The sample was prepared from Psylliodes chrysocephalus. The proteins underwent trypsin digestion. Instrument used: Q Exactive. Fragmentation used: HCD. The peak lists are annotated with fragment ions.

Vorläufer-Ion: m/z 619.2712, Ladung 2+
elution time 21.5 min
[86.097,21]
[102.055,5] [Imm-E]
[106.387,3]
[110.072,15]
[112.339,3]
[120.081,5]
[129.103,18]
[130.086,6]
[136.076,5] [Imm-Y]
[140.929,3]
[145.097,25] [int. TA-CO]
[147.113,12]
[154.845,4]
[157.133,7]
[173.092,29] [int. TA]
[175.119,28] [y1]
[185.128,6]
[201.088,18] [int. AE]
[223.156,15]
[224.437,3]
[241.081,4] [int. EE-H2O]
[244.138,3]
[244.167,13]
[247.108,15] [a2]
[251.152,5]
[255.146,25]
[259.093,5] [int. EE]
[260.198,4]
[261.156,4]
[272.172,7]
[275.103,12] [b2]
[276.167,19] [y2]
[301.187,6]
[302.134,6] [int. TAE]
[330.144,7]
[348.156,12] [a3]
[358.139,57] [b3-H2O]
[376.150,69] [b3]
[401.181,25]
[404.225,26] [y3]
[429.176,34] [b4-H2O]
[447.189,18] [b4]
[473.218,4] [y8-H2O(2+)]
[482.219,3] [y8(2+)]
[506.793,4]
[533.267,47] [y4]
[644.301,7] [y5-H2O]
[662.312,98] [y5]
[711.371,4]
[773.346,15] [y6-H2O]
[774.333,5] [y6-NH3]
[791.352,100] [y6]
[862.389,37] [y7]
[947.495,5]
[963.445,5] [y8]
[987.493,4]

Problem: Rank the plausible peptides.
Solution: (-17.03)-QYTAEEEQTR
Certainty: 99%
Other candidates: none

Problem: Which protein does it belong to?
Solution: Cathepsin propeptide inhibitor domain-containing protein (PSYICH_LOCUS2552, A0A9P0CJI4), residues 37 to 46.

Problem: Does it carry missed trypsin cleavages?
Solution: Zero.

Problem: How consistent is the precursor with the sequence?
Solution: Theoretical m/z 619.2702; mass error +1.6 ppm.

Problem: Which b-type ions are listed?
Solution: b2, b3 and b4.